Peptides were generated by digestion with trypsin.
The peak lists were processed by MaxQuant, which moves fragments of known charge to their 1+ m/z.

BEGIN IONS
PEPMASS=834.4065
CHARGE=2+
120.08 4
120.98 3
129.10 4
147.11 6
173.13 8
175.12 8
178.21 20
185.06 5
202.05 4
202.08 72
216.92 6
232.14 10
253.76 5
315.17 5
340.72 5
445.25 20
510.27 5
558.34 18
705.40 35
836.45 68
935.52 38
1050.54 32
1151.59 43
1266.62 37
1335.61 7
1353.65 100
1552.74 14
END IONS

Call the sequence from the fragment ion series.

Precursor neutral mass is 1666.798 Da (m/z 834.4065, charge state 2+).

y series, read from the C-terminus, beginning at water plus a proton (19.018):
y1 175.12: +156.10 = R
y2 232.14: +57.02 = G
y4 445.25: +213.11 = a mass that would fit G + R, or N + V
y5 558.34: +113.09 = L/I
y6 705.40: +147.06 = F
y7 836.45: +131.05 = M
y8 935.52: +99.07 = V
y9 1050.54: +115.02 = D
y10 1151.59: +101.05 = T
y11 1266.62: +115.03 = D
y12 1353.65: +87.03 = S
Taking the last y ion from MH+ leaves 314.16 = a mass that would fit K + W, or Q + W

Take a proton (1.007) as the start and read the b series from the N-terminus:
b2 202.08: +201.07 = a mass that would fit N + S
b3 315.17: +113.09 = L/I

That gives [gap 201.07]LSDTDVMFL[gap 213.11]GR; these steps do not settle the rest. L = Leu or Ile.

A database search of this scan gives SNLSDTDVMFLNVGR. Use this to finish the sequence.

Gap 201.07 -> SN (201.075)
Gap 213.11 -> NV (213.111)
The whole peptide comes to 1666.798 Da, against 1666.798 measured.

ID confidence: 99%
Peak labels: y12 at 1353.65 | b2 at 202.08 | y7 at 836.45 | y10 at 1151.59 | y8 at 935.52 | y11 at 1266.62 | y6 at 705.40 | y9 at 1050.54 | y4 at 445.25 | y5 at 558.34 | y2 at 232.14 | y1 at 175.12 | b3 at 315.17 | b2-NH3 at 185.06 | immonium F at 120.08